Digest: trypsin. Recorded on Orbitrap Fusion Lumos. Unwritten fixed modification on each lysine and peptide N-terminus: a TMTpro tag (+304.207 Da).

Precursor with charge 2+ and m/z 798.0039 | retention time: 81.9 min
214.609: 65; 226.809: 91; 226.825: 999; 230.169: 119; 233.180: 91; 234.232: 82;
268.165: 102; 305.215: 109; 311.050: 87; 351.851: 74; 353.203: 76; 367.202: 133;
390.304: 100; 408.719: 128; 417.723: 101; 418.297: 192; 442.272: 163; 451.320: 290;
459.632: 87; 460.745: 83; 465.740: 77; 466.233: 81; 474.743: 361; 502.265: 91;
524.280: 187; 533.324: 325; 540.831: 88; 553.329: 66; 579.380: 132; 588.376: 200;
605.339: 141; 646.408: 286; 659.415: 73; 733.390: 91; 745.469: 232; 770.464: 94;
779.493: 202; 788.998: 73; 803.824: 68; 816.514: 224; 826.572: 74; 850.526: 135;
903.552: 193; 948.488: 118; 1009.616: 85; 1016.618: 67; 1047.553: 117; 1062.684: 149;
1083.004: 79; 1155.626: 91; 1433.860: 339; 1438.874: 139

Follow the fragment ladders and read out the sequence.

Precursor m/z = 798.0039, charge = 2+, neutral mass = 1593.993 Da.

y series, reading in from the C-terminus, initial value water plus a proton (19.018):
y1 451.320: +432.302 = K(+304.21)
y2 579.380: +128.060 = Q
y4 779.493: +200.113 = a gap, perhaps L/I + S, or T + V
y5 850.526: +71.033 = A
y7 1062.684: +212.158 = a gap, perhaps L/I + V
MH+ - last y ion: 532.32 = a gap, perhaps D + L/I, or E + V, or M + P, after taking off the terminal +304.21

Starting from a proton (1.007), the b series reads from the N-terminus:
b1 418.297: +417.290 = L/I with the terminal +304.21
b2 533.324: +115.027 = D
b3 646.408: +113.084 = L/I
b4 745.469: +99.061 = V
b5 816.514: +71.045 = A
b6 903.552: +87.038 = S
b7 1016.618: +113.066 = L/I
End of the b ladder to MH+ - H2O: 560.37 = a gap, perhaps K(+304.21) + Q

Matched to LDLVASLQK, 1593.995 Da calc. The masses do not tell L from I, so that choice is not read from the ladders.

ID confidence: almost certain
Ions assigned: 451.32 -> y1, 579.38 -> y2, 779.49 -> y4, 850.53 -> y5, 1062.68 -> y7, 418.30 -> b1, 533.32 -> b2, 646.41 -> b3, 745.47 -> b4, 816.51 -> b5, 903.55 -> b6, 1016.62 -> b7, 390.30 -> a1, 789.00 -> parent-H2O^2, 305.22 -> tag ion
Apparently also in the isolation window: HYQTNVPGIYAIGDVIAGPM(+15.99)LAHK/4 at m/z 798.19, with 588.38 -> y2, 605.34 -> b2, 659.42 -> y3, 733.39 -> b3, 948.49 -> b5, 1047.55 -> b6